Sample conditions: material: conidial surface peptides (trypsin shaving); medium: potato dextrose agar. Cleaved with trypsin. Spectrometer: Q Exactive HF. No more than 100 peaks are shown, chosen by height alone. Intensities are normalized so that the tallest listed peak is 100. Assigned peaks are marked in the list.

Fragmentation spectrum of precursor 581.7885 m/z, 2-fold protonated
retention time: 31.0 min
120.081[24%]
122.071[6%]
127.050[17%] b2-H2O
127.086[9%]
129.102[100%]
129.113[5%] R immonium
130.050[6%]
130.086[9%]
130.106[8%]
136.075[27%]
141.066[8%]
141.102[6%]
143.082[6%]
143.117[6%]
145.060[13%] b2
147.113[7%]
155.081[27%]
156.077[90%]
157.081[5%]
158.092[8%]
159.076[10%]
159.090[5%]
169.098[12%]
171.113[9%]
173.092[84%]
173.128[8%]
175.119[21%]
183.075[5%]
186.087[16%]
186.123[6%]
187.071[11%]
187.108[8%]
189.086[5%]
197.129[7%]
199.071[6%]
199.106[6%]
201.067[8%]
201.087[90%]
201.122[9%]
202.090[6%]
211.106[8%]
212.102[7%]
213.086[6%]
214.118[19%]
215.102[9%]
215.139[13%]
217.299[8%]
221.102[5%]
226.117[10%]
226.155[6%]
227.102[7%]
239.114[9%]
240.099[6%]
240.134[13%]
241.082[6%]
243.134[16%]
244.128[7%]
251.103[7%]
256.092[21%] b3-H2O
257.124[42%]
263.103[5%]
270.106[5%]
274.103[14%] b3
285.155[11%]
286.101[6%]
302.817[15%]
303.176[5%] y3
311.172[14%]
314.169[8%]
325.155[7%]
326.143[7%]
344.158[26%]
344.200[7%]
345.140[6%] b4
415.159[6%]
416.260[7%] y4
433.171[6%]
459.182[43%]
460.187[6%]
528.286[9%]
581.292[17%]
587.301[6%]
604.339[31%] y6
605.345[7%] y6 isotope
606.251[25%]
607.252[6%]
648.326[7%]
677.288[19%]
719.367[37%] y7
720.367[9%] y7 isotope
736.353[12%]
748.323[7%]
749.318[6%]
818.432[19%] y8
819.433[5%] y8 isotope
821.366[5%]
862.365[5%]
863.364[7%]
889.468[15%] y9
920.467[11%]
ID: GSEAVDSTLGRA
Reliability: 90%
Modifications: none | Formula: C46H79N15O20 | Mass error: -0.1 ppm | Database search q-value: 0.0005 | Observed mass: 1161.562 Da